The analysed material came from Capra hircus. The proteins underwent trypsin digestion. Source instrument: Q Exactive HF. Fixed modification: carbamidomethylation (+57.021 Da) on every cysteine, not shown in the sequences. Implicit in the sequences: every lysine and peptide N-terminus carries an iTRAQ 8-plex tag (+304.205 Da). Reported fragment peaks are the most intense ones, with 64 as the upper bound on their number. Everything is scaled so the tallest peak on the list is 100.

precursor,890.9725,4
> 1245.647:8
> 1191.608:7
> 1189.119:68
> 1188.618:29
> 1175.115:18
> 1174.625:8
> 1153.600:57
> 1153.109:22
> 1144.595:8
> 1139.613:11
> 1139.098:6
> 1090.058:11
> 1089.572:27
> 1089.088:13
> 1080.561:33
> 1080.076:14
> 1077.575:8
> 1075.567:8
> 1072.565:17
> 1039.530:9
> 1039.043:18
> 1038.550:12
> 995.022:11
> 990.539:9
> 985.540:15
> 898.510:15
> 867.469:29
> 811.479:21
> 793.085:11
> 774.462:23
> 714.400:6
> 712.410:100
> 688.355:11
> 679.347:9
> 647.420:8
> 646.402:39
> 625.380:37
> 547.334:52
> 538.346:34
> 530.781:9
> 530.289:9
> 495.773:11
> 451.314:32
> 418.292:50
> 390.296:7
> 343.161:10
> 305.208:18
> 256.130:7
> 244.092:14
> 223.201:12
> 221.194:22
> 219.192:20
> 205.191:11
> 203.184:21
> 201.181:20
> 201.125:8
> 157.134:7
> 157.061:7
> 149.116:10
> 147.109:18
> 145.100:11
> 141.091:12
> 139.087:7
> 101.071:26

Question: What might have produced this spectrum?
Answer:
1. IEVQDTSGGTTALRPSASTQALSSSVSSSK (confidence 0.99)

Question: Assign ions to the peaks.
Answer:
y1	451.314
y2	538.346
y3	625.380
y4	712.410
y5	811.479
y6	898.510
y7	985.540
y8	1072.565
b1	418.292
b2	547.334
b3	646.402
b4	774.462
b6	990.539
b7	1077.575
b9	1191.608
b14++	867.469
b17++	995.022
b18++	1038.550
b19++	1089.088
b20++	1153.109
b21++	1188.618
y19-H2O++	1075.567
b19-H2O++	1080.076
b19-NH3++	1080.561
b20-NH3++	1144.595
a1	390.296
internal QD	244.092
internal PSA	256.130
internal VQD	343.161
Q immonium	101.071
b18++ M+1	1039.043
b21++ M+1	1189.119

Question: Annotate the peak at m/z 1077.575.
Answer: That's b7 at m/z 1077.575, in other words the first 7 residues (IEVQDTS), charge 1+.